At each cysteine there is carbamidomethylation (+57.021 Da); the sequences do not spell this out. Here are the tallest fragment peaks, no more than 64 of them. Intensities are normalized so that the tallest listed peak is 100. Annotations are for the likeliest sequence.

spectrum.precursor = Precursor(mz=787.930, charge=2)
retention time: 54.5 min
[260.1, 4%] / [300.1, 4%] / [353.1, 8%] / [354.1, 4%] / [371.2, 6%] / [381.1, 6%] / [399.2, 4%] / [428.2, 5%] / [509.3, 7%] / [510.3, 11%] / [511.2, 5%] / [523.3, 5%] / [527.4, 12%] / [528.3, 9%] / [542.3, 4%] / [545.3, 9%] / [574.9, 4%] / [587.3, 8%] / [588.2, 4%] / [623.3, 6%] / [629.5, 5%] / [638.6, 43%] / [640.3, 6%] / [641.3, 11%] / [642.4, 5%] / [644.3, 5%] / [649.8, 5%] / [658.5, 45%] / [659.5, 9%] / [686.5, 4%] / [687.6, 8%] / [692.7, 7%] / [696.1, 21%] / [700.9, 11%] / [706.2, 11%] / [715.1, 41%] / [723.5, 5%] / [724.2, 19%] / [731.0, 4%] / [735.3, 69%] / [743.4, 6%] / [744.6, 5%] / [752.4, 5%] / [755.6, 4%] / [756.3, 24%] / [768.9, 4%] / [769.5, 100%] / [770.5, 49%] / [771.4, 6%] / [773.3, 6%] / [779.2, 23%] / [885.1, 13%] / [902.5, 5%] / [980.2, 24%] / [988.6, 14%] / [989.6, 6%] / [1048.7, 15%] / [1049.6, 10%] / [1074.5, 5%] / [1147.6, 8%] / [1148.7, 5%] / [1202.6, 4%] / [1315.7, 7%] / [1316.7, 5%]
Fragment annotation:
- 769.5: y6-NH3
- 770.5: y6-NH3+i
- 658.5: b11^2
- 638.6: y10^2
- 715.1: b12^2
- 779.2: prec-H2O^2
- 696.1: y11^2
- 1048.7: y8
- 527.4: b5
- 510.3: b5-NH3
- 1049.6: y8+i
- 1147.6: y9
- 1315.7: b11
- 509.3: b5-H2O
- 428.2: b4
- 1148.7: y9+i
- 1074.5: b9
- 1316.7: b11+i
- 1202.6: b10
- 300.1: b3
- 260.1: y2
Leading candidate: SPDKVFDREQLLK [99%]
PTMs: none
Molecular formula: C70H115N19O22
Calculated monoisotopic mass: 1573.8464 Da
Share of listed intensity explained: 52%
Bond coverage: 8 of 12
Neutral mass: 1573.845 Da

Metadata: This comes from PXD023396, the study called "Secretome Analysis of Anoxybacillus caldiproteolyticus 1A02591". The material is from Thermaerobacillus caldiproteolyticus. Culture supernatant after 12 h at 55°C in casein medium; proteins precipitated with TCA/acetone, denatured in guanidine-HCl, reduced, alkylated, trypsin digested, ZipTip C18 desalted; LC-MS/MS on LTQ Orbitrap Elite. Experimental condition: strain: 1A02591; material: culture supernatant (secretome); medium: casein medium (0.3% casein, 0.2% yeast extract, artificial seawater, pH 7.5); time: 12 h growth at 55°C; extract: TCA/acetone precipitated proteins, trypsin digest; genome: JAEILW000000000. Cleaved with trypsin. These are CID spectra acquired on LTQ Orbitrap Elite. Expect fragment mass errors of up to 0.5 m/z.